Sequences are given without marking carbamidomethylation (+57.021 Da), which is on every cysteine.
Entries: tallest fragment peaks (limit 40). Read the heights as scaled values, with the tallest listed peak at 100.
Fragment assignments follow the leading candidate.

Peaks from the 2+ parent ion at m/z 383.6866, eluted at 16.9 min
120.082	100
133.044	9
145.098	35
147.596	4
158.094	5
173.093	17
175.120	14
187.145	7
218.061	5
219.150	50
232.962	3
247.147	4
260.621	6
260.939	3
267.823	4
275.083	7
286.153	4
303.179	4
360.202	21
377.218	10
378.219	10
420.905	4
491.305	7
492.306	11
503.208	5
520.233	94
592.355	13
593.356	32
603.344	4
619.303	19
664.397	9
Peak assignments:
175.120: y1 +R
303.179: y3 +GA
360.202: y4 +G
520.233: y5 +C
260.621: y5^2+
619.303: y6 +V
247.147: b2 +FV
158.094: y1-NH3
286.153: y3-NH3
503.208: b5-H2O
219.150: a2
218.061: CG internal
275.083: CGG internal
120.082: F immonium
133.044: C(cam) immonium
Suggested sequence: FVCGGAR
How sure: 99%
PTMs: only the fixed ones; Monoisotopic mass: 765.3592 Da; Precursor error: -0.7 ppm; Explained intensity: 67%; Bond coverage: 5 of 6; Protein match: WD repeat-containing protein 26 (LOC113497806, A0A7E5VZ16)

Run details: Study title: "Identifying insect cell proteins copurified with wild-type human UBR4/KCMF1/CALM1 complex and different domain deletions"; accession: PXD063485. Taxon: Trichoplusia ni. Conditions of this sample: strain: High Five cells; material: purified recombinant human UBR4/KCMF1/CALM1 complex with copurified insect proteins; extract: HisTrap affinity and size-exclusion purification. Protease for the digest: trypsin. These are HCD spectra acquired on Orbitrap Exploris 480.